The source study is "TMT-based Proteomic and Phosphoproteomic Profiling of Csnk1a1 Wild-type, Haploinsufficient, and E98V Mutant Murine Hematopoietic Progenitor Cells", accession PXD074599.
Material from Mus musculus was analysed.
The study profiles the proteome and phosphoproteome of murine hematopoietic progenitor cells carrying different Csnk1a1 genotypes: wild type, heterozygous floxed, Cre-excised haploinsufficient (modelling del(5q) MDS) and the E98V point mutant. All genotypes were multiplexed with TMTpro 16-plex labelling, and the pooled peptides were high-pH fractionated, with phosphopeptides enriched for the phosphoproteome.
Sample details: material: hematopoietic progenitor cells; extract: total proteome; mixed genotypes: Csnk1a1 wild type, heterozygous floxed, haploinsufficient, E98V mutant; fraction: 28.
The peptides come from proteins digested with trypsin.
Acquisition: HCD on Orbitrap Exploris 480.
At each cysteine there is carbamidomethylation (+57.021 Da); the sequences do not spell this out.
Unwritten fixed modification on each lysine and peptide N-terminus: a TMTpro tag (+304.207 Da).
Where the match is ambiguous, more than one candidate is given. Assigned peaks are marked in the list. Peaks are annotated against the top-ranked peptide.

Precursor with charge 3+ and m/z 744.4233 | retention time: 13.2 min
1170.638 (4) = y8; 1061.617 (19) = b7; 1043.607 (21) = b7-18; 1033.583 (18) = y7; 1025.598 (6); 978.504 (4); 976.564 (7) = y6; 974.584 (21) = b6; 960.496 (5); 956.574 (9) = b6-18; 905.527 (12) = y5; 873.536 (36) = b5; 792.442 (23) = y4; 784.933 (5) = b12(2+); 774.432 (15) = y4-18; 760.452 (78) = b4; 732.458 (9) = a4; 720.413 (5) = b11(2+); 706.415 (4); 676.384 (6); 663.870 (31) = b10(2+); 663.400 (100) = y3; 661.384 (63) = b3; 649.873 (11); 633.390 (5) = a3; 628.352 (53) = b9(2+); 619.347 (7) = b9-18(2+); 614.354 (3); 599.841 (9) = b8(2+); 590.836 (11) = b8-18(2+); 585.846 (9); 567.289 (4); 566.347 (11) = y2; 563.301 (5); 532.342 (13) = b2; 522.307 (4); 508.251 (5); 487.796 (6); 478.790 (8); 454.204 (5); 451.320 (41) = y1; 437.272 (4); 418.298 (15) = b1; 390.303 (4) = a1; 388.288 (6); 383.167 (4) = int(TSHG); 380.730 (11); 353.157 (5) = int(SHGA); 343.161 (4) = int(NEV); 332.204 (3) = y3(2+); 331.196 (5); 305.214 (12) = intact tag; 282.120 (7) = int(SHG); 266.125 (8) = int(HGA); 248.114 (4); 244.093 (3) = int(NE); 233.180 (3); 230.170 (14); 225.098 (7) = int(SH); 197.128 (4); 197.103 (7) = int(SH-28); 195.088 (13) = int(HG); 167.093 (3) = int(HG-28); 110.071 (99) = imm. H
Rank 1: LNEVITSHGAIEPDK (near certain, 99%)
PTMs: only the fixed ones
Elemental formula: C86[13C]14H165N21[15N]4O31
Monoisotopic mass: 2230.2454 Da
Share of listed intensity explained: 86%
Bond coverage: 14 of 14
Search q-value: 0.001
Source protein: Glycylpeptide N-tetradecanoyltransferase 2 (Nmt2, O70311)
Protein's organism: Mus musculus
Observed mass: 2230.248 Da
Order taken from the database: none